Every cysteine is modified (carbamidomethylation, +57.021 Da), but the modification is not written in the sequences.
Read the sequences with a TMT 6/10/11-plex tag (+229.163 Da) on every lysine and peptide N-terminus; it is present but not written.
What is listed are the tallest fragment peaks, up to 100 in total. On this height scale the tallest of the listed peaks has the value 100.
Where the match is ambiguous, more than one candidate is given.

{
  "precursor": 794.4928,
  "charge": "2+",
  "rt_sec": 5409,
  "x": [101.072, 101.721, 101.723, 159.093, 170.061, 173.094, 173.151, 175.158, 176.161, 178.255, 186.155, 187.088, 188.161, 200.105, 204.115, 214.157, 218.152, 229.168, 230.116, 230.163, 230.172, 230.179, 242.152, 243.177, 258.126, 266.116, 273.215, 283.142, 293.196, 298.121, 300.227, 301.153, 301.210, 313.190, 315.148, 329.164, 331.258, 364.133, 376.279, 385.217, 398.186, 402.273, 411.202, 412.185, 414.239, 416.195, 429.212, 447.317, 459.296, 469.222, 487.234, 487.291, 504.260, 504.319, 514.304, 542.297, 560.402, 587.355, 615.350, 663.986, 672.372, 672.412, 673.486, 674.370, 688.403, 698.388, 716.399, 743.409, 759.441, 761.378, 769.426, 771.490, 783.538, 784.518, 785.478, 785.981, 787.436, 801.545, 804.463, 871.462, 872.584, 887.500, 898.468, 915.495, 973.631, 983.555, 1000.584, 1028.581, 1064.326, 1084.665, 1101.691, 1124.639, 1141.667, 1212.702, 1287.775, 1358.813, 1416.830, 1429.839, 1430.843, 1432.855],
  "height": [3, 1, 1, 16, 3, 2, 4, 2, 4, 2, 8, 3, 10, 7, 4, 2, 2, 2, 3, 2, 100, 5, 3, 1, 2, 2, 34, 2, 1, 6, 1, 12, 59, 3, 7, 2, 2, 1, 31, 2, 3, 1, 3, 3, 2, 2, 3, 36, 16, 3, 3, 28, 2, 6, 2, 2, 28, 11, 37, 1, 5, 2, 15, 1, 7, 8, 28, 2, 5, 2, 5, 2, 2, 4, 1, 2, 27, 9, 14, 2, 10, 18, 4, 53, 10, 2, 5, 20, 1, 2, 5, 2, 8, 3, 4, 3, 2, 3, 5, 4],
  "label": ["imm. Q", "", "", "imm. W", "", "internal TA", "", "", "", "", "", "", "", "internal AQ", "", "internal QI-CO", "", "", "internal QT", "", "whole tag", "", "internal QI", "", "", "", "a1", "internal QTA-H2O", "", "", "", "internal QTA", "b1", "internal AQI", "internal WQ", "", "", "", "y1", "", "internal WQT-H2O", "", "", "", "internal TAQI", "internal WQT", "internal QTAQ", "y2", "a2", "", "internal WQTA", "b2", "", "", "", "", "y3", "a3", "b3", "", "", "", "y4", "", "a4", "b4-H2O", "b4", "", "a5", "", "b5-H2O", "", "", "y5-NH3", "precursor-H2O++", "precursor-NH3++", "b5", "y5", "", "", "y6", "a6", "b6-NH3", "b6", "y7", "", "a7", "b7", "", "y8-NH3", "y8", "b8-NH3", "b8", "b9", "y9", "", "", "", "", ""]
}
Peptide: AWQTAQIIAK - 0.99
PTMs: only the fixed ones
Formula: C68[13C]8H124N16[15N]2O18
Precursor error: +10.1 ppm
Intensity explained: 83%
Bonds covered: 9 of 9
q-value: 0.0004
Protein: Phosphohistidine phosphatase, SixA (Dhaf_2108, B8FS06)
Observed mass: 1586.971 Da
Order taken from the database: none

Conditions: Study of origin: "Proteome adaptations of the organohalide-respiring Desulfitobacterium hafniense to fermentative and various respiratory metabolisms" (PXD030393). The origin of the sample is Desulfitobacterium hafniense DCB-2. Conditions of this sample: strain: DCB-2; material: cells; extract: OFF-Gel peptide fraction; fraction: 12. Peptides were generated by digestion with trypsin. The peptide ions were fragmented by HCD; the mass spectrometer was Orbitrap Fusion Lumos.